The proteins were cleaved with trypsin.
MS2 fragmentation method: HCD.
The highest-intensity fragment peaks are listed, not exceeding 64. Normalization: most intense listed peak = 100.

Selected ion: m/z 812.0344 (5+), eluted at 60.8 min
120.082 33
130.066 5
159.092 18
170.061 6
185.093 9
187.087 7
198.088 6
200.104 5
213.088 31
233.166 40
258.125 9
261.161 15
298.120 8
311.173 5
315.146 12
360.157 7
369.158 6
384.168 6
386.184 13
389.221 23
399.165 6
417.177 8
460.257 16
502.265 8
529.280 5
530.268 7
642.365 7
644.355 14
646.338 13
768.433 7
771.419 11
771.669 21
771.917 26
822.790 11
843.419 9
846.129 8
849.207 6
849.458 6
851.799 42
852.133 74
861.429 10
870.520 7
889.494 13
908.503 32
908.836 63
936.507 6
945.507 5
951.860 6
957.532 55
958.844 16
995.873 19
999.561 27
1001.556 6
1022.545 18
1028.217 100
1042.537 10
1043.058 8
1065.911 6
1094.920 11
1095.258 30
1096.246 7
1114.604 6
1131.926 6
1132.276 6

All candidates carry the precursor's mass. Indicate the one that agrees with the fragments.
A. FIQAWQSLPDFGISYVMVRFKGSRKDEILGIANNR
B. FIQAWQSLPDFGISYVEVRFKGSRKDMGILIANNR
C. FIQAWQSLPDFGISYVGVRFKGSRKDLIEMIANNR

A (FIQAWQSLPDFGISYVMVRFKGSRKDEILGIANNR). The matched b and y ions number 19 for A, 17 for B and 15 for C.

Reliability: firm, 99%
Assignments: 120.08 -> imm(F), 159.09 -> imm(W), 185.09 -> internal PD-CO, 200.10 -> internal QA, 213.09 -> internal PD, 233.17 -> a2+, 258.13 -> internal AW, 261.16 -> b2+, 315.15 -> internal WQ, 360.16 -> internal PDF, 386.18 -> y3-NH3+, 389.22 -> b3+, 417.18 -> internal PDFG, 460.26 -> b4+, 644.36 -> y6+, 646.34 -> b5+, 768.43 -> y20+++, 771.92 -> y14++, 822.79 -> y21+++, 843.42 -> b7-H2O+, 851.80 -> y22+++, 852.13 -> y22+++ iso1, 861.43 -> b7+, 870.52 -> y8+, 889.49 -> y23+++, 908.50 -> y24+++, 908.84 -> y24+++ iso1, 957.53 -> y25+++, 995.87 -> y26+++, 999.56 -> y9+, 1028.22 -> y27+++, 1065.91 -> y28+++, 1094.92 -> y29+++, 1095.26 -> y29+++ iso1